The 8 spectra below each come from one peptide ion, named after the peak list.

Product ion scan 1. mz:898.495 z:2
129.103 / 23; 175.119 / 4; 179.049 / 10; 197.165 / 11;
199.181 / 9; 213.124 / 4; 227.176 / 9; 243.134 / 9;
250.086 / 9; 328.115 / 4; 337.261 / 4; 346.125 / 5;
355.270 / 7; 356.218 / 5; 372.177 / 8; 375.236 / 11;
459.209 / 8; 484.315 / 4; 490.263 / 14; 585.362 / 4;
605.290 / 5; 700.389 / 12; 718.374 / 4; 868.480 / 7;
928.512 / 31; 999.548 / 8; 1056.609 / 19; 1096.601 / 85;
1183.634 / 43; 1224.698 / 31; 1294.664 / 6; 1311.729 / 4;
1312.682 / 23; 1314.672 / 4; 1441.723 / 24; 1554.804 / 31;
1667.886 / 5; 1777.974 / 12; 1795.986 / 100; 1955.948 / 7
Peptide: ILEESPAPLLDDVTRK, probability 90%
Assignments: 1795.986 -> parent; 1224.698 -> y(11); 129.103 -> y(1)-H2O; 1056.609 -> y(9); 227.176 -> b(2); 199.181 -> a(2); 356.218 -> b(3); 1311.729 -> y(12)

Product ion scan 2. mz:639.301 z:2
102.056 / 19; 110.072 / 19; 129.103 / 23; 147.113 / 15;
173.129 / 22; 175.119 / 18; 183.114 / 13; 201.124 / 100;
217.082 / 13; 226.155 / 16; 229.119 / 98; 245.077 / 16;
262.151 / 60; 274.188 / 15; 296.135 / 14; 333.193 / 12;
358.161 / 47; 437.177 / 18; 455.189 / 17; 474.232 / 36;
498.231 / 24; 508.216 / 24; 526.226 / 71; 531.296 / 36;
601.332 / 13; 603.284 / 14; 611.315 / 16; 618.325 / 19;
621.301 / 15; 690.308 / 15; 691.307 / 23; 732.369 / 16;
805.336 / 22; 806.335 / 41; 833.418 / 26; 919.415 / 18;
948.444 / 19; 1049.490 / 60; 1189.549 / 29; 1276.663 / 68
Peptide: VETDTNSPTWK, probability 99%
Assignments: 201.124 -> a(2); 229.119 -> b(2); 1049.490 -> y(9); 531.296 -> y(4); 833.418 -> y(7); 129.103 -> y(1)-H2O; 618.325 -> y(5); 948.444 -> y(8); 102.056 -> E immonium; 732.369 -> y(6); 147.113 -> y(1); 333.193 -> y(2)

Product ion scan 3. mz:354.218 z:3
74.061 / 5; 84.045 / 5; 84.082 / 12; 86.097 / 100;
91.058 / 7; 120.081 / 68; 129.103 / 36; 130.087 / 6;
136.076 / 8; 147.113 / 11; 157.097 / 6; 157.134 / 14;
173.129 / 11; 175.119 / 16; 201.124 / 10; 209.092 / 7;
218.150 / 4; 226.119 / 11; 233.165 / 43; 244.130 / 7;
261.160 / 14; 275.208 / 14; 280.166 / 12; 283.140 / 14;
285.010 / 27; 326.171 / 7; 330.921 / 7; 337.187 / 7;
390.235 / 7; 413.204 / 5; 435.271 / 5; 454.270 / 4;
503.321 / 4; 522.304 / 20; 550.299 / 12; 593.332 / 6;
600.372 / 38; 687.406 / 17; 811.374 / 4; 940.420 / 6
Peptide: LFLSPLDKK, probability 99%
Assignments: 86.097 -> L/I immonium; 120.081 -> F immonium; 233.165 -> a(2); 600.372 -> y(5); 129.103 -> y(1)-H2O; 687.406 -> y(6); 275.208 -> y(2); 261.160 -> b(2); 84.082 -> K-NH3 immonium; 147.113 -> y(1); 173.129 -> internal LS-CO; 201.124 -> internal LS; 326.171 -> internal PLD; 390.235 -> y(3); 244.130 -> internal DK; 130.087 -> y(1)-NH3; 413.204 -> internal SPLD; 74.061 -> y(1)++; 503.321 -> y(4); 454.270 -> internal PLDK

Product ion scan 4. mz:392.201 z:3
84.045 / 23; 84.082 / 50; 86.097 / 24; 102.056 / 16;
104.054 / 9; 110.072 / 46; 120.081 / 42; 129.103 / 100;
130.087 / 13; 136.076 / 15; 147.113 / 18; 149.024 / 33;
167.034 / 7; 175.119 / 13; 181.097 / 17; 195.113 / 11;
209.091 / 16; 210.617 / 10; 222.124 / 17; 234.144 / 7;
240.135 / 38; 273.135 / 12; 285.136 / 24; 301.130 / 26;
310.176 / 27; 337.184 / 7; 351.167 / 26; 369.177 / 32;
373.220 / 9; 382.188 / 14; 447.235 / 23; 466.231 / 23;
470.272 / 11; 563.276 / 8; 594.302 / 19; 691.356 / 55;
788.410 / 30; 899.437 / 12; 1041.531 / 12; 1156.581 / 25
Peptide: EKEPPFHYK, probability 99%
Assignments: 129.103 -> y(1)-H2O; 691.356 -> y(5); 84.082 -> K-NH3 immonium; 110.072 -> H immonium; 120.081 -> F immonium; 240.135 -> b(2)-H2O; 369.177 -> b(3)-H2O; 788.410 -> y(6); 310.176 -> y(2); 301.130 -> internal HY; 285.136 -> internal FH; 447.235 -> y(3); 466.231 -> b(4)-H2O; 84.045 -> E-H2O immonium; 594.302 -> y(4); 147.113 -> y(1); 102.056 -> a(1); 136.076 -> Y immonium; 382.188 -> internal PFH; 130.087 -> y(1)-NH3; 273.135 -> internal HY-CO; 899.437 -> y(7)-H2O; 195.113 -> internal PP

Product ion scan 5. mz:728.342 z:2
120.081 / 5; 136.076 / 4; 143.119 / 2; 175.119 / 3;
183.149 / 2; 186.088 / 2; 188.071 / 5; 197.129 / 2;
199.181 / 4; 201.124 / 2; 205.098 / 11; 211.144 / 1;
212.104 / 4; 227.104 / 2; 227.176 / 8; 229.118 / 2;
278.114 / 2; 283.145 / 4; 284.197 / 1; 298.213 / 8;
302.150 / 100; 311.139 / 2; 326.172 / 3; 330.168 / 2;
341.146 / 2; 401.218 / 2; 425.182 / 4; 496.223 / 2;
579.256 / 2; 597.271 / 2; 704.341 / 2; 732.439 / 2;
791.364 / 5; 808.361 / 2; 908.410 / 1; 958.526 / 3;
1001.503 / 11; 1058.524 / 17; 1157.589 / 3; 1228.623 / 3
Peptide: FYNATDLTEVPW, probability 99%
Assignments: 302.150 -> y(2); 205.098 -> y(1); 120.081 -> F immonium; 283.145 -> a(2); 136.076 -> Y immonium; 425.182 -> b(3); 326.172 -> internal EVP; 401.218 -> y(3); 579.256 -> b(5)-H2O; 330.168 -> internal TDL; 311.139 -> b(2); 496.223 -> b(4); 597.271 -> b(5); 201.124 -> internal DL-CO; 197.129 -> internal VP; 278.114 -> internal YN; 229.118 -> internal DL; 186.088 -> internal NA; 908.410 -> b(8)-H2O

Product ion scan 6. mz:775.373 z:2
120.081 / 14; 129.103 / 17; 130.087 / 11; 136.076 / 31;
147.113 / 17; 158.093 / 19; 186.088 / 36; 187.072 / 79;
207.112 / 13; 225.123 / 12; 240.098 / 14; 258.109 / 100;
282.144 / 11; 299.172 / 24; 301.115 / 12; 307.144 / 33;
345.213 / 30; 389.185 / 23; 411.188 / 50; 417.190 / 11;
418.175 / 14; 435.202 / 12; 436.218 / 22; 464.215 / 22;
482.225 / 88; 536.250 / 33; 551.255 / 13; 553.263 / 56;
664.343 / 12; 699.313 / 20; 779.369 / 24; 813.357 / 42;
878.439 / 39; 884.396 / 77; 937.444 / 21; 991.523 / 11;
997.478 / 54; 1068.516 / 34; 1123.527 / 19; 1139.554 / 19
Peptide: NAIQWWQYDPTK, probability 99%
Assignments: 553.263 -> y(8)-H2O++; 186.088 -> b(2); 136.076 -> Y immonium; 345.213 -> y(3); 299.172 -> b(3); 937.444 -> y(7); 158.093 -> a(2); 1123.527 -> y(8); 129.103 -> y(1)-H2O; 147.113 -> y(1); 130.087 -> y(1)-NH3; 282.144 -> b(3)-NH3

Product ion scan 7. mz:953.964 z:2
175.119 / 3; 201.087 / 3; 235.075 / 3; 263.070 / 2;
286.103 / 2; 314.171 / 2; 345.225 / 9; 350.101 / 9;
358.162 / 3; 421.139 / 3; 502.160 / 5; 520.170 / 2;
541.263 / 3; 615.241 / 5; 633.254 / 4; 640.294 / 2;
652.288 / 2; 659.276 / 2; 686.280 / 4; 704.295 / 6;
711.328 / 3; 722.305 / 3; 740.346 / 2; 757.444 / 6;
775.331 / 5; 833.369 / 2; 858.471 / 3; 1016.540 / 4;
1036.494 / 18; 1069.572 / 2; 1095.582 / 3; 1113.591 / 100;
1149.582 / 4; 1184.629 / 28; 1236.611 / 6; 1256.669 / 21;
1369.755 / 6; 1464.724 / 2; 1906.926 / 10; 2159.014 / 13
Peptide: AELEDLSLPEADKEYGK, probability 90%
Assignments: 1036.494 -> y(9); 1906.926 -> parent; 1236.611 -> y(11); 1149.582 -> y(10); 201.087 -> b(2); 740.346 -> b(7)-H2O; 314.171 -> b(3); 1464.724 -> y(13)

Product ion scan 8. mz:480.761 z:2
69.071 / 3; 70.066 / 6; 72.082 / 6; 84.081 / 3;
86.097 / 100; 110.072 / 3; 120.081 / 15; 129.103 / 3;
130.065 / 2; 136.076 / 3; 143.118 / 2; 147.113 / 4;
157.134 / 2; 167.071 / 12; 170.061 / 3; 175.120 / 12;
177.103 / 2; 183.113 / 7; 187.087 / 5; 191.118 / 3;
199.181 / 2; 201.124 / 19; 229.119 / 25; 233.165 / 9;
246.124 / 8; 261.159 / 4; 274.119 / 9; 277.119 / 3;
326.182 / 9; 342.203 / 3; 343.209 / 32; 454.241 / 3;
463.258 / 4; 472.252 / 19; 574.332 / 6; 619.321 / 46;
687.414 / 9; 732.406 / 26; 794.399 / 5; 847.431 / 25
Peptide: IDIFEPAR, probability 99%
Assignments: 86.097 -> L/I immonium; 619.321 -> y(5); 343.209 -> y(3); 732.406 -> y(6); 847.431 -> y(7); 229.119 -> b(2); 201.124 -> a(2); 472.252 -> y(4); 120.081 -> F immonium; 175.120 -> y(1); 233.165 -> internal IF-CO; 326.182 -> y(3)-NH3; 70.066 -> P immonium; 261.159 -> internal IF; 342.203 -> b(3); 454.241 -> y(4)-H2O; 277.119 -> internal FE

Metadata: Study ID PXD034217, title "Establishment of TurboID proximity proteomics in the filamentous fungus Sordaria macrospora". Sample species: Sordaria macrospora. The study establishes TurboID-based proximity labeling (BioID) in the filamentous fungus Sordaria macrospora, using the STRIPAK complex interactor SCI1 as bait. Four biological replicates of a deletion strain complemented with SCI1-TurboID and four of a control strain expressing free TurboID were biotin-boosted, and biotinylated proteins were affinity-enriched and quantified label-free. The protein sample was treated with trypsin for digestion. Analysis was carried out on Q Exactive HF. The peak lists were processed by MaxQuant, which moves fragments of known charge to their 1+ m/z.